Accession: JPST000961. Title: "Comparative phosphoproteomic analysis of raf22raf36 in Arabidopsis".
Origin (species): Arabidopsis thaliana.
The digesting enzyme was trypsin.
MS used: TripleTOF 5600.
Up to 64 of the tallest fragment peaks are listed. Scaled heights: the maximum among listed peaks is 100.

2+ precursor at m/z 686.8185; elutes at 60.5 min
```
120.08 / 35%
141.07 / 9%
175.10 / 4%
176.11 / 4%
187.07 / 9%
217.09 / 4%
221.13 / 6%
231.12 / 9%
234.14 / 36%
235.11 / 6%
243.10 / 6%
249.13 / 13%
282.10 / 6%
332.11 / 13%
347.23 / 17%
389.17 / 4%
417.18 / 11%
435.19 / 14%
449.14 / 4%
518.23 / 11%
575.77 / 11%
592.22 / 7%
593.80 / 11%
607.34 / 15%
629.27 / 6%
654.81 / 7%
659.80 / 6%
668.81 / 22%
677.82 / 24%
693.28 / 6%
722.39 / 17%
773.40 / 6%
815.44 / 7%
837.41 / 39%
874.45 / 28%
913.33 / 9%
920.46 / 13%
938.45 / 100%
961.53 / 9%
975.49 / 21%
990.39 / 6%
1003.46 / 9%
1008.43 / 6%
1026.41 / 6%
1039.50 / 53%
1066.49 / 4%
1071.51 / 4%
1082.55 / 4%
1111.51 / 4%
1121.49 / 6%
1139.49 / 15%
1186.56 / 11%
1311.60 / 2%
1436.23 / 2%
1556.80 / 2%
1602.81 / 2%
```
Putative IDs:
1) ADFTTDDM(ox)ILSK (confident, 99%)
Modified residues: oxidation on M8 | Molecular formula: C58H93N13O23S | Mass error: -0.3 ppm | Share of listed intensity explained: 63% | Bond coverage: 8 of 11 | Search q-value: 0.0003 | Peptide ends: one end was not made by the enzyme | Order not shown by the fragments: A1-D2, S11-K12
Peak identities: 938.45 y_8 | 1039.50 y_9 | 837.41 y_7 | 234.14 y_2 | 120.08 Imm-F | 874.45 y_8-CH4SO | 677.82 p-H2O^2 | 347.23 y_3 | 607.34 y_5 | 1139.49 b_10 | 435.19 b_4 | 332.11 internal TDD | 920.46 y_8-H2O | 417.18 b_4-H2O | 518.23 b_5-H2O | 1186.56 y_10 | 913.33 b_8 | 1026.41 b_9 | 1121.49 b_10-H2O | 1111.51 a_10